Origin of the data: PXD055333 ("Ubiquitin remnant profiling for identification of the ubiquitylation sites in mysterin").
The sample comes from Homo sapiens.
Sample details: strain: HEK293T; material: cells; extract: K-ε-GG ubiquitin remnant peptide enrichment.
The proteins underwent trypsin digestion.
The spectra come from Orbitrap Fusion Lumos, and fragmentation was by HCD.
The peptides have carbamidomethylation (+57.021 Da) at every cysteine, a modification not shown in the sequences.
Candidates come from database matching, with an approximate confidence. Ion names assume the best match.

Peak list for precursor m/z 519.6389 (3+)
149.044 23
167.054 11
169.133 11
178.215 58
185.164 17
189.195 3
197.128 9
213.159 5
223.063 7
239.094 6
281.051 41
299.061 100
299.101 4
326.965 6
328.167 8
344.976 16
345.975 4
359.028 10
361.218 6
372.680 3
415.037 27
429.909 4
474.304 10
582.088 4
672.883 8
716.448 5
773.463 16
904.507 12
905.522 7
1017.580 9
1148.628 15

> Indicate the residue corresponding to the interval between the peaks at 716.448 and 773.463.
Difference 57.015, in line with glycine (G) (residue mass 57.021).

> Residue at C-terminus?
Arginine, symbol R.

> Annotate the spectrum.
361.218 is y3 +VSR, 474.304 is y4 +L, 716.448 is y5 +K[GG], 773.463 is y6 +G, 904.507 is y7 +M, 1017.580 is y8 +L, 1148.628 is y9 +M, 672.883 is y11(2+) +PV, 213.159 is b2 +VI, 185.164 is a2, 328.167 is int. PVM

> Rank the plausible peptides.
VIPVMLMGK[GG]LVSR [99%]

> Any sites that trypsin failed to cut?
No missed cleavages.

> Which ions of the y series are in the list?
y3, y4, y5, y6, y7, y8, y9 and y11.

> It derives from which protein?
Adenosine 3'-phospho 5'-phosphosulfate transporter 1 (SLC35B2, Q8TB61), residues 220 to 232.

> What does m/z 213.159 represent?
Ion: b2. m/z: 213.159. Corresponds to the first 2 residues (VI), charge 1+.